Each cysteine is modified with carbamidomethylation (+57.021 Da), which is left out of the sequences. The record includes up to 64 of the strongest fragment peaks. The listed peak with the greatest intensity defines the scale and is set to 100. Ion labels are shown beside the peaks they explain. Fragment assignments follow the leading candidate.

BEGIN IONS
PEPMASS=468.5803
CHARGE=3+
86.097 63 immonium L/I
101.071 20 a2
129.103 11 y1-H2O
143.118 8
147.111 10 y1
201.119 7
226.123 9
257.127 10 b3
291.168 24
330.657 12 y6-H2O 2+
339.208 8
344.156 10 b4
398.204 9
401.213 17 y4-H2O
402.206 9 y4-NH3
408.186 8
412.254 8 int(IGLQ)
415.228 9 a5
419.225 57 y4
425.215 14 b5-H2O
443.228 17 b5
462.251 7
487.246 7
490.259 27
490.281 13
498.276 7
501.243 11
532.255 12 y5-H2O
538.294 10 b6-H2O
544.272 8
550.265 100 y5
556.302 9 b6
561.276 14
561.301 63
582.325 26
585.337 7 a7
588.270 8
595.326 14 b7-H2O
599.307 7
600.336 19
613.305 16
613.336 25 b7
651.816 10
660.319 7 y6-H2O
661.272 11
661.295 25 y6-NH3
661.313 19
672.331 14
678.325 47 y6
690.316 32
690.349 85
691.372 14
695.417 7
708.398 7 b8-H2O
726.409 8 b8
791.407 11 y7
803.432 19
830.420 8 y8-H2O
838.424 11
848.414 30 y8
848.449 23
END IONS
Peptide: AGQSVIGLQMGTNK, probability 99%
Modified residues: none; Molecular formula: C58H102N18O20S; Share of listed intensity explained: 51%; Backbone bonds with an ion: 9 of 13; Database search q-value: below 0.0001; Protein: Calponin-3 (CNN3, Q15417); Residues: 159-172; Residues the ladder does not order: A1-Q3, G11-N13

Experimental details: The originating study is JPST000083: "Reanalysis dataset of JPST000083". The analysed material came from Homo sapiens. The sample: strain: 414C2 induced pluripotent stem cell line; material: cells. Digested with trypsin. MS instrument: TripleTOF 5600.